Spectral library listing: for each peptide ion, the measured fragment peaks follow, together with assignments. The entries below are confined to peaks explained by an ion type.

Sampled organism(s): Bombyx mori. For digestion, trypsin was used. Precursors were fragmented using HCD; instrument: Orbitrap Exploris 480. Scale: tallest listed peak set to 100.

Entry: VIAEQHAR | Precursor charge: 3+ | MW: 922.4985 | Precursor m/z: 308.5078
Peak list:
101.071, 34 <immonium Q>;
102.055, 39 <immonium E>;
110.071, 78 <immonium H>;
175.119, 100 <y1>;
185.165, 65 <a2>;
246.156, 33 <y2>;
247.629, 22 <y4-NH3^2+>;
311.659, 34 <y5-H2O^2+>;
356.181, 44 <y6^2+>;
375.197, 31 <b7^2+>;
383.216, 48 <y3>;
511.275, 52 <y4>;
640.316, 45 <y5>;
711.355, 40 <y6>
P(correct): 0.99

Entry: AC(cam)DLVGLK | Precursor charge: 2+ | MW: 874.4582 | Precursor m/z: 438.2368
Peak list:
129.102, 71 <y1-H2O>;
130.086, 52 <y1-NH3>;
147.113, 90 <y1>;
204.080, 35 <a2>;
232.076, 24 <b2>;
260.198, 23 <y2>;
317.219, 70 <y3>;
416.288, 45 <y4>;
529.373, 32 <y5>;
644.400, 100 <y6>;
804.429, 39 <y7>
P(correct): 0.99

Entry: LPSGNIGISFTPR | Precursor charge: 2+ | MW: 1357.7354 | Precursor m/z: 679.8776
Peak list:
157.097, 9 <internal PS-CO>;
175.120, 9 <y1>;
183.150, 21 <a2>;
185.092, 13 <internal PS>;
200.140, 22 <internal NI-CO>;
211.145, 13 <b2>;
224.104, 5 <internal PSG-H2O>;
228.135, 5 <internal NI>;
242.114, 5 <internal PSG>;
255.146, 8 <y2-NH3>;
272.172, 13 <y2>;
356.156, 20 <internal PSGN>;
441.246, 13 <a5>;
452.215, 10 <b5-NH3>;
469.242, 20 <b5>;
520.290, 7 <y4>;
554.331, 9 <a6>;
582.327, 6 <b6>;
607.322, 35 <y5>;
614.332, 5 <y12-H2O^2+>;
614.825, 7 <y12-NH3^2+>;
623.335, 38 <y12^2+>;
720.407, 12 <y6>;
777.427, 100 <y7>;
890.512, 22 <y8>;
1004.552, 13 <y9>;
1061.578, 28 <y10>;
1148.609, 73 <y11>;
1245.663, 14 <y12>
P(correct): 0.99

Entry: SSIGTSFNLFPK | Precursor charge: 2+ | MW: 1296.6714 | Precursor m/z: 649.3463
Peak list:
147.077, 27 <a2>;
147.113, 37 <y1>;
157.061, 11 <b2-H2O>;
159.077, 12 <internal GT>;
171.113, 11 <internal IG>;
175.072, 34 <b2>;
226.156, 13 <y2-H2O>;
244.166, 100 <y2>;
270.145, 29 <b3-H2O>;
349.151, 18 <internal SFN>;
391.236, 40 <y3>;
462.235, 13 <internal SFNL>;
496.766, 18 <y9-H2O^2+>;
504.318, 11 <y4>;
765.433, 17 <y6>;
852.464, 28 <y7>;
953.510, 20 <y8>;
992.513, 19 <y9-H2O>;
1010.531, 81 <y9>
P(correct): 0.99

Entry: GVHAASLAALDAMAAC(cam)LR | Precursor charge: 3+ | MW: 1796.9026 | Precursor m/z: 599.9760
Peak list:
157.134, 12 <internal LA-CO>;
175.119, 31 <y1>;
185.128, 13 <internal LA>;
201.125, 9 <internal SL>;
229.119, 20 <internal LD>;
271.178, 12 <y2-NH3>;
274.123, 10 <internal C(cam)L>;
300.156, 22 <internal ALD>;
354.196, 12 <b8^2+>;
365.194, 12 <b4>;
389.716, 13 <b9^2+>;
436.232, 16 <b5>;
448.236, 17 <y3>;
503.771, 9 <b11^2+>;
519.273, 49 <y4>;
523.263, 12 <b6>;
590.310, 100 <y5>;
618.337, 21 <b7-H2O>;
636.348, 23 <b7>;
689.376, 9 <b8-H2O>;
707.386, 68 <b8>;
721.350, 60 <y6>;
778.423, 77 <b9>;
792.386, 44 <y7>;
907.413, 60 <y8>;
1006.534, 11 <b11>;
1020.498, 10 <y9>
P(correct): 0.99

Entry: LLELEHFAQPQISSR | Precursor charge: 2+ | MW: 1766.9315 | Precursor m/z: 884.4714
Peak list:
173.129, 42 <internal IS-CO>;
175.120, 26 <y1>;
199.181, 32 <a2>;
201.124, 37 <internal IS>;
227.176, 36 <b2>;
243.135, 23 <internal LE>;
349.185, 18 <y3>;
356.219, 42 <b3>;
585.806, 39 <y10^2+>;
687.381, 93 <y6>;
706.872, 15 <y12^2+>;
735.405, 26 <b6>;
771.394, 13 <y13^2+>;
815.438, 34 <y7>;
875.463, 15 <precursor-H2O^2+>;
882.474, 24 <b7>;
886.477, 90 <y8>;
953.516, 16 <b8>;
1033.545, 100 <y9>;
1081.575, 26 <b9>;
1170.606, 81 <y10>;
1299.648, 41 <y11>;
1412.743, 16 <y12>;
1541.790, 12 <y13>
P(correct): 0.99